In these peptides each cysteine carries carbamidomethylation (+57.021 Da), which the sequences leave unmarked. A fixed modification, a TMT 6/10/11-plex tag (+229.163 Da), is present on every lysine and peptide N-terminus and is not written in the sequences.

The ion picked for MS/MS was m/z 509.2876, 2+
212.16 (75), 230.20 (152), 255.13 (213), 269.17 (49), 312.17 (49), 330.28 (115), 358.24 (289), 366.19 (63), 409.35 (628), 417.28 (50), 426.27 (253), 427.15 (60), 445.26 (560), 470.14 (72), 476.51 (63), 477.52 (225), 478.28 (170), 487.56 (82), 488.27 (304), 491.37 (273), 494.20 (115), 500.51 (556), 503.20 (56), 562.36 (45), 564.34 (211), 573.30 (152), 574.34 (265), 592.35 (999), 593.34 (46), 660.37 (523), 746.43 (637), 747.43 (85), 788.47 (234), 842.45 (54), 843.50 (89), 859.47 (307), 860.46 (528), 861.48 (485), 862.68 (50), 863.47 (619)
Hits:
  QSFPGPR [high]
Mods: only the fixed ones | Elemental formula: C43[13C]4H73N12[15N]O12 | Monoisotopic mass: 1016.5606 Da | Precursor mass error: +0.0 ppm | Share of listed intensity explained: 53% | Backbone bonds with an ion: 5 of 6 | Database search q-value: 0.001 | Taxon: Homo sapiens
Ions assigned: 592.35 -> b3 | 746.43 -> b5 | 445.26 -> b2 | 500.51 -> parent-H2O^2 | 660.37 -> y6 | 358.24 -> b1 | 574.34 -> b3-H2O | 426.27 -> y4 | 255.13 -> y2-NH3 | 564.34 -> a3 | 573.30 -> y5 | 330.28 -> a1 | 843.50 -> b6 | 747.43 -> b5 isotope | 427.15 -> y4 isotope | 417.28 -> a2 | 312.17 -> y3-NH3 | 593.34 -> b3 isotope

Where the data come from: This one is from Homo sapiens. Sample conditions: fraction: 17. Digestion enzyme: trypsin. Recorded with CID fragmentation (instrument: Orbitrap Fusion Lumos). Low-resolution MS/MS; allow 0.5 m/z on fragment masses.